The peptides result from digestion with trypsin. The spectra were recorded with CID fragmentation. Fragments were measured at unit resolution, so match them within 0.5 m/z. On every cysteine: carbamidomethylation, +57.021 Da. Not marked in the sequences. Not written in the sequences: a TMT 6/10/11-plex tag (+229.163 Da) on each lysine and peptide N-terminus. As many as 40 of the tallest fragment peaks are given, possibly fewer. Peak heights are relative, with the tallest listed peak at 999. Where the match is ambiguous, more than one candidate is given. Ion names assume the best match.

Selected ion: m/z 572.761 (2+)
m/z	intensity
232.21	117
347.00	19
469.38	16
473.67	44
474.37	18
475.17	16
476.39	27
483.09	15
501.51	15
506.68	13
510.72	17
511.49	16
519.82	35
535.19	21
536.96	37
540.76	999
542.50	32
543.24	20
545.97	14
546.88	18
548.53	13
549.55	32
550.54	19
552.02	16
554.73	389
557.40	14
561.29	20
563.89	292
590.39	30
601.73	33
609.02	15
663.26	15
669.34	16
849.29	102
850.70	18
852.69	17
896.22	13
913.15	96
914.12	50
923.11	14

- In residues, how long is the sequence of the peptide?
  7 residues.

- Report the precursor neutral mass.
  (m/z − 1.00728) × 2 = 1143.507 Da.

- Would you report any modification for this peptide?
  Yep: oxidation on M3.

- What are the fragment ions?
  232.21  y2 +GR
476.39  y4 +ED
913.15  b5
563.89  parent-H2O++
914.12  b5 iso1

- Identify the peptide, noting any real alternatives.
  YEM(+15.99)EDGR
How sure: 90%

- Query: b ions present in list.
  b5.

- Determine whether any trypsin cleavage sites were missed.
  No missed sites.

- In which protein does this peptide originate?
  Adenylate cyclase type 9 (Adcy9, P51830, Mus musculus), residues 543 to 549.

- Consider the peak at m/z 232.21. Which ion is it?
  The peak at m/z 232.21 is y2: the last 2 residues (GR), charge 1+.